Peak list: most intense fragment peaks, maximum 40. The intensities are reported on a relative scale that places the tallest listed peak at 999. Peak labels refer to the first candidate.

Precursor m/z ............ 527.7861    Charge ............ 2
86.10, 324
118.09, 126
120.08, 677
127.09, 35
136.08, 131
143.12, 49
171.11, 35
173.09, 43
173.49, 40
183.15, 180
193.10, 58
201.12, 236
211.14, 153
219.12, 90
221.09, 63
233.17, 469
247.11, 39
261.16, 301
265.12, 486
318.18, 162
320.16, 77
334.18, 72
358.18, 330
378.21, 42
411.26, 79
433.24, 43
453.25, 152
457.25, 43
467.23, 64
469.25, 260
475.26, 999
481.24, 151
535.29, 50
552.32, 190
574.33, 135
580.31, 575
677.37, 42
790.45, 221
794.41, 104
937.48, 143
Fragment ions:
118.09,y1
265.12,y2
378.21,y3
475.26,y4
574.33,y5
794.41,y7
261.16,b2
318.18,b3
481.24,b4
580.31,b5
677.37,b6
790.45,b7
937.48,b8
201.12,y2-CH4SO
247.11,y2-H2O
411.26,y4-CH4SO
457.25,y4-H2O
233.17,a2
453.25,a4
552.32,a5
143.12,internal LG-CO
171.11,internal LG
183.15,internal PI-CO
193.10,internal GY-CO
211.14,internal PI
221.09,internal GY
320.16,internal GYV
334.18,internal LGY
358.18,internal PIM[+15.9949]
433.24,internal LGYV
86.10,Imm-L/I
120.08,Imm-F
136.08,Imm-Y
Suggested sequence: FLGYVPIM[+15.9949]V
ID confidence: 99%
Elemental formula: C52H79N9O12S
Calculated monoisotopic mass: 1053.5569 Da
Matched intensity: 92%
Bond coverage: 7 of 8
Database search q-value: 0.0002
From protein: DNA-directed RNA polymerase I subunit RPA2 (POLR1B, Q9H9Y6)
Position in protein: 133-141

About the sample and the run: Sample origin: Homo sapiens. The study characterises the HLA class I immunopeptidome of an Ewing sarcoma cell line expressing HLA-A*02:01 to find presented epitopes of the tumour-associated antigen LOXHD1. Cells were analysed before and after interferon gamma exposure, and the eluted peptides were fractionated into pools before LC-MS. Sample conditions: run type: fraction series; strain: SK-N-MC expressing HLA-A*02:01; material: cells; health: Ewing sarcoma; treatment: interferon gamma; dose: 100 IU/mL; time: 24 h; extract: HLA class I peptides (bb7.2 immunoprecipitation); fraction: 2. Digestion enzyme: none used. How were the spectra acquired? On Orbitrap Fusion, using HCD.